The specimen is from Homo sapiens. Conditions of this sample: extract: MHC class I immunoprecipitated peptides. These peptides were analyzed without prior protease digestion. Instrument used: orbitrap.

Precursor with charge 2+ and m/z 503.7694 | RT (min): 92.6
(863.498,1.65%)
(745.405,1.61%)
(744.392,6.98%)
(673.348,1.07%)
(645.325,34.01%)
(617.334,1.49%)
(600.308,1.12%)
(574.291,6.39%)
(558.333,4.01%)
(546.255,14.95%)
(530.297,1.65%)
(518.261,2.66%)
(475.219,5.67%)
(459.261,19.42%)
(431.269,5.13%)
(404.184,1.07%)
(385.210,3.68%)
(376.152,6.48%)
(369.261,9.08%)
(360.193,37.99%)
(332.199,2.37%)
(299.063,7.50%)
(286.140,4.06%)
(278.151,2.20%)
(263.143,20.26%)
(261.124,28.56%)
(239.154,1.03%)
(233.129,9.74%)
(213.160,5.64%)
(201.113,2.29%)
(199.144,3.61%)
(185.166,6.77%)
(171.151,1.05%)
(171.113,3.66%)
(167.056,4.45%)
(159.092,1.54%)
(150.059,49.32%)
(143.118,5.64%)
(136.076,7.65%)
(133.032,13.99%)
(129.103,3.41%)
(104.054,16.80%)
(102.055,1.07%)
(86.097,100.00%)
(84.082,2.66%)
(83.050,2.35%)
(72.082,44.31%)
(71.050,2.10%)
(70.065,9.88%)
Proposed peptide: VADPYVVIM (confident, 99%)
Molecular formula: C47H75N9O13S; Calculated mass: 1005.5205 Da; Matched intensity: 84%; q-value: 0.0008; From protein: Cleavage and polyadenylation specificity factor subunit 1 (CPSF1, Q10570); Protein positions: 651-659; Neutral mass: 1005.524 Da; Residues the ladder does not order: V1-A2, P4-Y5
Interpreted peaks: 150.059: y1, 263.143: y2, 171.113: b2, 286.140: b3, 546.255: b5, 645.325: b6, 744.392: b7, 143.118: a2, 518.261: a5, 617.334: a6, 171.151: internal VV-28, 185.166: internal VI-28, 199.144: internal VV, 213.160: internal VI, 233.129: internal PY-28, 261.124: internal PY, 360.193: internal PYV, 376.152: internal DPY, 459.261: internal PYVV, 475.219: internal DPYV, 70.065: P immonium, 72.082: V immonium, 86.097: L/I immonium, 104.054: M immonium, 136.076: Y immonium